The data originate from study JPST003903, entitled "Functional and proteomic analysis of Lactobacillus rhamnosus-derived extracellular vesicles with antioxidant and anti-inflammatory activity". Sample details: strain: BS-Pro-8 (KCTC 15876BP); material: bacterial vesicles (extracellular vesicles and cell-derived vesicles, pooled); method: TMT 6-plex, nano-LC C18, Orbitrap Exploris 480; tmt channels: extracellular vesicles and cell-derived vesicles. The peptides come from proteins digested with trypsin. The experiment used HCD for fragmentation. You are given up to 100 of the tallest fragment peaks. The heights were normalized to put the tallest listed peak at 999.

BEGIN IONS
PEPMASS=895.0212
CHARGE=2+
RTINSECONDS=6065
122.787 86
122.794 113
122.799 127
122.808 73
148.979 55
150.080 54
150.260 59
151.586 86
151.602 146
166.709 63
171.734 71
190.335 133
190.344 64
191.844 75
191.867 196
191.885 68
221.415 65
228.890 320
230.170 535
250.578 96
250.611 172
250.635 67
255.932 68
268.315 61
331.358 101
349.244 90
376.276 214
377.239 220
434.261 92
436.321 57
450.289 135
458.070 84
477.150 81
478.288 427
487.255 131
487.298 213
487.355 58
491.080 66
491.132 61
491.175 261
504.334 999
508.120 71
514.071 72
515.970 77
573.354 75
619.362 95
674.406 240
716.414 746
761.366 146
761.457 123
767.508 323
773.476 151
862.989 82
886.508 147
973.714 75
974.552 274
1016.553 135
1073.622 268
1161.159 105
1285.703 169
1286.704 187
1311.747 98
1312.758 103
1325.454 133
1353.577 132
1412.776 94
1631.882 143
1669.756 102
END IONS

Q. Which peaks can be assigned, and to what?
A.
376.276  y1 +K[TMT6plex]
504.334  y2 +Q
619.362  y3 +N[Deamidated]
716.414  y4 +P
1016.553  y7 +SNV
1311.747  y10 +PVV
377.239  b1 +[TMT6plex]-F
478.288  b2 +T
674.406  b4 +PV
773.476  b5 +V
974.552  b7 +SN
1073.622  b8 +V
1285.703  b10 +PN[Deamidated]
349.244  a1
450.289  a2
886.508  precursor-NH3(2+)
230.170  intact tag
1286.704  b10 M+1
1312.758  y10 M+1

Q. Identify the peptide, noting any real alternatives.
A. [TMT6plex]-FTPVVSNVPN[Deamidated]QK[TMT6plex]
Match confidence: 0.99

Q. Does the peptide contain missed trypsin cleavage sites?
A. No, none.

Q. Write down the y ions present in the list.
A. y1, y2, y3, y4, y7 and y10.